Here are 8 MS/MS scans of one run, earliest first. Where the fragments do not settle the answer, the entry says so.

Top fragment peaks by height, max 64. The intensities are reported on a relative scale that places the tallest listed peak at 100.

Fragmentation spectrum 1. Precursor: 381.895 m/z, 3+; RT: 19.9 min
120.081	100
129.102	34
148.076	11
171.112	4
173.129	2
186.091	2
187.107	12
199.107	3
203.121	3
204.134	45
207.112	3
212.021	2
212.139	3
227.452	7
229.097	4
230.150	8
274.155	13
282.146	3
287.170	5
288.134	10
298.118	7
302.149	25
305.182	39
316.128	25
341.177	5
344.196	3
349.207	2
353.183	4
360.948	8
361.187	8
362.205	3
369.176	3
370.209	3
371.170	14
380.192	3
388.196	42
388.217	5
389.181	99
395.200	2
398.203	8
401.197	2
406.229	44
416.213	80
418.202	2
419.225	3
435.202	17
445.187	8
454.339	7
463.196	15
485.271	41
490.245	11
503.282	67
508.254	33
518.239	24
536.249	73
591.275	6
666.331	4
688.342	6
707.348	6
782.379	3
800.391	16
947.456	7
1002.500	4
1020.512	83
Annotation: y1-H2O 129.102, y2-NH3 187.107, y2 204.134, y3-H2O 287.170, y3 305.182, y4-H2O 344.196, y4 362.205, y5 419.225, b4 454.339, y7 591.275
Likeliest peptide: KLVLVGDGGTGK
Confidence: favoured, 80%

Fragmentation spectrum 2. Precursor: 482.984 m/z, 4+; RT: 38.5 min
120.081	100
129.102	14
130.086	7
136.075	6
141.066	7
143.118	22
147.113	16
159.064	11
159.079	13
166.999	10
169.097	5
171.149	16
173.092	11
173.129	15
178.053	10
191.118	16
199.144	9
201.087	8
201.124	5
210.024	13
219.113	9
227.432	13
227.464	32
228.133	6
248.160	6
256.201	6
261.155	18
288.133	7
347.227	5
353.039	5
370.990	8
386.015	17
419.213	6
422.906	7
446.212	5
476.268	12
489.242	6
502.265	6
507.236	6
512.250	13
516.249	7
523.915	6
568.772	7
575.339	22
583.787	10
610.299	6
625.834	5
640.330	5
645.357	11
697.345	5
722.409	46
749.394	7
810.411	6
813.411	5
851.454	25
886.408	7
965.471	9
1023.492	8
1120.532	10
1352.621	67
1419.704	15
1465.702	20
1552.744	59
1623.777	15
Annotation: imm. F 120.081, b2-H2O 141.066, b2 159.079, b3-H2O 288.133, y12 3+ 489.242, y9 2+ 568.772, y7 886.408, y11 1352.621, y12 1465.702, y13 1552.744, y14 1623.777
Likeliest peptide: GTFASLSELHC[+57.0215]DKLHVD
Confidence: favoured, 70%

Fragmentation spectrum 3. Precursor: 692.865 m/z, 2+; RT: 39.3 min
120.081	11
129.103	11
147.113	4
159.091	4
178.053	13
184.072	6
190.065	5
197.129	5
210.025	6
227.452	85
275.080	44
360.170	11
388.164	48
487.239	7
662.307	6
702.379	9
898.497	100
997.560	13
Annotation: y1-H2O 129.103, y1 147.113, a1 190.065, int(VP) 197.129, b2 275.080, a3 360.170, b3 388.164, y6 702.379, y8 898.497, y9 997.560
Likeliest peptide: [+57.0215]-C[+57.0215]GLVPVLAENQK
Confidence: uncertain, 40%

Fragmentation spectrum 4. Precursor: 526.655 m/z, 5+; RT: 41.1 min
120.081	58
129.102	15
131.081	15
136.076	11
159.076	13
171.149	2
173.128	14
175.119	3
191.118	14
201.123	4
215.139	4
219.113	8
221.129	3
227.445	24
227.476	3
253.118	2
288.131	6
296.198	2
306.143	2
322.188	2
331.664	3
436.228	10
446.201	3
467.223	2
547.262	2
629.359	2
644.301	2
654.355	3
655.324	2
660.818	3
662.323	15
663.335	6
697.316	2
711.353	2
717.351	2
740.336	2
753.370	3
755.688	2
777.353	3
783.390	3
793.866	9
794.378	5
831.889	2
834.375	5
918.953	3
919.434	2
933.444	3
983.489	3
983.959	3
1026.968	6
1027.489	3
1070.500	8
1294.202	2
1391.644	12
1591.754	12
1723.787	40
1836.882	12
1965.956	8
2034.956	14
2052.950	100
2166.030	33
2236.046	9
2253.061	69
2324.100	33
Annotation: imm. F 120.081, a2 131.081, b2 159.076, int(SL-CO) 173.128, y1 175.119, int(FA-CO) 191.118, int(SL) 201.123, int(FA) 219.113, b3-H2O 288.131, b3 306.143, y2 322.188, y5 2+ 331.664, y3 436.228, b5-H2O 446.201, y7 2+ 467.223, y4-H2O 547.262, y5 662.323, y12 2+ 793.866, y6 834.375, y14 2+ 918.953, y7 933.444, y16 2+ 1026.968, y8 1070.500, y13 1723.787, y14 1836.882, y16-H2O 2034.956, y16 2052.950, y17 2166.030, y18-NH3 2236.046, y18 2253.061, y19 2324.100
Likeliest peptide: GTFASLSELHC[+57.0215]DKLHVD[+57.0215]PENFR
Confidence: favoured, 75%

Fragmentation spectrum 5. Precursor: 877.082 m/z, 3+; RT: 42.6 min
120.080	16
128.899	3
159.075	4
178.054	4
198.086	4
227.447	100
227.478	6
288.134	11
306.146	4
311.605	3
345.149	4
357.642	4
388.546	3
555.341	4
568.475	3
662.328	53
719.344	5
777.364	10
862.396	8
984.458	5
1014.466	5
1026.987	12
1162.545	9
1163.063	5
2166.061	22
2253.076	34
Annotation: imm. F 120.080, b2 159.075, b3-H2O 288.134, b3 306.146, y5 662.328, y6 777.364, y13 2+ 862.396, b17 2+ 984.458, y16 2+ 1026.987, y19 2+ 1162.545, y17 2166.061, y18 2253.076
Likeliest peptide: GTFASLSELHC[+57.0215]DKLH[+57.0215]VDPENFR
Confidence: outside chance, 15%
Other possibilities: GTFASLSELH[+57.0215]C[+57.0215]DKLHVDPENFR (outside chance, 15%); GTFASLSELHC[+57.0215]D[+57.0215]KLHVDPENFR (outside chance, 10%)
The site of the modification is ambiguous.

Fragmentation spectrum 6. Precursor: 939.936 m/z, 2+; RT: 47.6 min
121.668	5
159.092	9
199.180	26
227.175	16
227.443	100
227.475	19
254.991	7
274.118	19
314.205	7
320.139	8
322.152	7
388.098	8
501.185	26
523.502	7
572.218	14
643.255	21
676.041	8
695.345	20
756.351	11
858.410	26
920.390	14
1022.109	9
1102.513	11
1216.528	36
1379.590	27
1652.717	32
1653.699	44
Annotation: imm. W 159.092, a2 199.180, b2 227.175, b3 314.205, y6 695.345, y7 858.410, y10 1216.528, y11 1379.590, y13 1652.717
Likeliest peptide: LISWYDNEYGYSNRV
Confidence: probable, 90%
PTMs: none
Bond coverage: 6 of 14

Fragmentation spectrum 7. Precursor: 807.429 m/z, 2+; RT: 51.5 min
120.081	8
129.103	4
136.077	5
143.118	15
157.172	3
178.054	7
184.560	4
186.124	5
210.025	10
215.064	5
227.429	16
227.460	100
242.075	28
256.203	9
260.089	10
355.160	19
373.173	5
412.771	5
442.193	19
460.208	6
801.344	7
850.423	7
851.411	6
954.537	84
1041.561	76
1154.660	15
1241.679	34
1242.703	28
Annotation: b2-H2O 242.075, b2 260.089, b3-H2O 355.160, b3 373.173, b4-H2O 442.193, b4 460.208, y8 954.537, y9 1041.561, y10 1154.660, y11 1241.679
Likeliest peptide: [+57.0215]-DSISLSPEQLAQLR
Confidence: outside chance, 20%
Other possibilities: D[+57.0215]SISLSPEQLAQLR (outside chance, 20%)
The site of the modification is ambiguous.

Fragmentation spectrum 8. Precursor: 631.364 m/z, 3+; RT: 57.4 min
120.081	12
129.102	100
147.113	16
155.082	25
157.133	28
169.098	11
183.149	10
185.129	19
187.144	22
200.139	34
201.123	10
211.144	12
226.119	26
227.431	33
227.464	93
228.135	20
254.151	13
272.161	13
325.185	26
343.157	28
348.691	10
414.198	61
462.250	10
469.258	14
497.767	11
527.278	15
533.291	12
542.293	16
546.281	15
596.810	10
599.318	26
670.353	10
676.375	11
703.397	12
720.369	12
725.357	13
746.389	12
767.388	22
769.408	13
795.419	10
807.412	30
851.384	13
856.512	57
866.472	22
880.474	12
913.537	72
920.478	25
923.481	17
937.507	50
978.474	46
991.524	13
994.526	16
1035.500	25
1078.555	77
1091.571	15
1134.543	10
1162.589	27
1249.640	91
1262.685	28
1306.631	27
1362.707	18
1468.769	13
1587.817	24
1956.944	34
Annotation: y1-H2O 129.102, y1 147.113, b7 2+ 348.691, y4 462.250, y5 533.291, b5 542.293, b6 599.318, y8 856.512, b9 923.481
Likeliest peptide: KE[+57.0215]GGLGPLNIPLLADVTK
Confidence: outside chance, 25%
Other possibilities: [+57.0215]-KEGGLGPLNIPLLADVTK (outside chance, 10%)
The site of the modification is ambiguous.

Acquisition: The sample analysed here came from Mus musculus. Mouse bone marrow was collected at 1, 6 and 24 hours after whole-body X-ray irradiation and compared with non-irradiated mice. The study integrates proteomics, metabolomics and transcriptomics to follow the time-dependent radiation response. Bone marrow lysed by sonication in urea/Tris/Rapigest, trypsin digested; LC-MS/MS on Vanquish Neo UHPLC with Orbitrap Exploris 240. Cleaved with trypsin.